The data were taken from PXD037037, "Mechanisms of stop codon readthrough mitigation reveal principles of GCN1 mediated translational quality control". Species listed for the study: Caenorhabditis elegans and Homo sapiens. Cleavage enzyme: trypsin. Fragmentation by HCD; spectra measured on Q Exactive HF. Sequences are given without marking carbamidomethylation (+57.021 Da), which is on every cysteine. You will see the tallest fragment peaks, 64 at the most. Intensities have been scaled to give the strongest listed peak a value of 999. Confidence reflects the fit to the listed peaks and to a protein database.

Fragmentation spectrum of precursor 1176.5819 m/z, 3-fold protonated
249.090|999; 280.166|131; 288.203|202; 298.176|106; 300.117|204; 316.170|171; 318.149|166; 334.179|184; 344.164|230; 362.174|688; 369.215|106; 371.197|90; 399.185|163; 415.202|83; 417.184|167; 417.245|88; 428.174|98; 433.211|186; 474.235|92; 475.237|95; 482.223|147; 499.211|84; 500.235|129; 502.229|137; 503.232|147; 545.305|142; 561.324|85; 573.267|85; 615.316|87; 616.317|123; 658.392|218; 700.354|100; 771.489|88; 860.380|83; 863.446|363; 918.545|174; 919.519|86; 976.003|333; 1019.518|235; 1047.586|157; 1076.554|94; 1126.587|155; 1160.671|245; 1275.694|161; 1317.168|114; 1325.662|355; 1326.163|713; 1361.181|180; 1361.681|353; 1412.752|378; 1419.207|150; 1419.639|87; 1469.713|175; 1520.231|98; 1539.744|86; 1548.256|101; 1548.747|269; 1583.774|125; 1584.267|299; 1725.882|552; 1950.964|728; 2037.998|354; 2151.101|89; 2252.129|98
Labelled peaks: b2 249.090, y16 1950.964, y23^2+ isotope 1326.163, b3 362.174, y14 1725.882, y11 1412.752, y14^2+ 863.446, y23^2+ 1325.662, y17 2037.998, y24^2+ isotope 1361.681, y16^2+ 976.003, y29^2+ isotope 1584.267, y28^2+ isotope 1548.747, y9 1160.671, y17^2+ 1019.518, b3-H2O 344.164, y5 658.392, int PSD 300.117, y2 288.203, b4 433.211, a3 334.179, y24^2+ 1361.181, y7 918.545, int PSDV 399.185, y10 1275.694, y8 1047.586, y19^2+ 1126.587, y4 545.305, int PSDVT 500.235, y29^2+ 1583.774, y23-NH3^2+ 1317.168, b3-CH4SO 298.176, b4-CH4SO 369.215, y28^2+ 1548.256, y19 2252.129, y18 2151.101, y3 417.245, y28-NH3^2+ 1539.744, b6-H2O 573.267, b4-H2O 415.202, b9-H2O 860.380
Top candidate: M[+15.9949]TIAGTTDAPSDVTLSPQPTDHDIEFILQEIR
Reliability: 99%
Could also be: none found
PTMs: oxidation on M1 | Monoisotopic mass: 3526.7137 Da | Source protein: Probable glycerol-3-phosphate dehydrogenase, mitochondrial (gpdh-3, P90795)